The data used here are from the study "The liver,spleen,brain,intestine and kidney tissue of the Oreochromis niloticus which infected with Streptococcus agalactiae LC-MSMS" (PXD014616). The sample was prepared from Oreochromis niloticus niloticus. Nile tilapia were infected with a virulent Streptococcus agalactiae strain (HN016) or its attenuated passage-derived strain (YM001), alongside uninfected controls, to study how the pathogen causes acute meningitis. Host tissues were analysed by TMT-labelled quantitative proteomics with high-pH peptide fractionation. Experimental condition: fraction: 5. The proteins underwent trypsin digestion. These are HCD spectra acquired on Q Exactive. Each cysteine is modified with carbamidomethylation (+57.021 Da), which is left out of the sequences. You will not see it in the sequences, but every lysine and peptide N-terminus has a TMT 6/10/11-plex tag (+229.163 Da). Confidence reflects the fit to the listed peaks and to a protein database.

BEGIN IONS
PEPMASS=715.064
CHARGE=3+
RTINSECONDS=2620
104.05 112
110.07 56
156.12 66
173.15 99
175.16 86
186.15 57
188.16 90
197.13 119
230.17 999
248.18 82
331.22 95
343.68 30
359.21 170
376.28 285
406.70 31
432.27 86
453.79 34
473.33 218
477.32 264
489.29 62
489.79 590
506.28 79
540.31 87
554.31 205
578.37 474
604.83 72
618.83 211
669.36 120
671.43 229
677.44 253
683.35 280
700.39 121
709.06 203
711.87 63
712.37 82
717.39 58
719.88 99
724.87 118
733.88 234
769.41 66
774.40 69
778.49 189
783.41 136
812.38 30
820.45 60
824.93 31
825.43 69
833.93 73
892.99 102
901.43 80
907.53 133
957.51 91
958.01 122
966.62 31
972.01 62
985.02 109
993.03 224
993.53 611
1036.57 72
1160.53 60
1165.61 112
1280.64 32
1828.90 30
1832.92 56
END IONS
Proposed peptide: EFKDEEETVTTK (confident)
Modifications: only the fixed ones
Monoisotopic mass: 2142.1665 Da
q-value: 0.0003
Residues whose order the peaks leave open: none
Peak assignments:
m/z 230.17: cleaved tag
m/z 331.22: a1
m/z 359.21: b1
m/z 376.28: y1
m/z 432.27: b3++
m/z 477.32: y2
m/z 489.79: b4++
m/z 506.28: b2
m/z 554.31: b5++
m/z 578.37: y3
m/z 618.83: b6++
m/z 677.44: y4
m/z 683.35: b7++
m/z 709.06: prec-H2O+++
m/z 724.87: b8-H2O++
m/z 733.88: b8++
m/z 774.40: b9-H2O++
m/z 778.49: y5
m/z 783.41: b9++
m/z 824.93: b10-H2O++
m/z 833.93: b10++
m/z 892.99: y11++
m/z 907.53: y6
m/z 1036.57: y7
m/z 1165.61: y8
m/z 1280.64: y9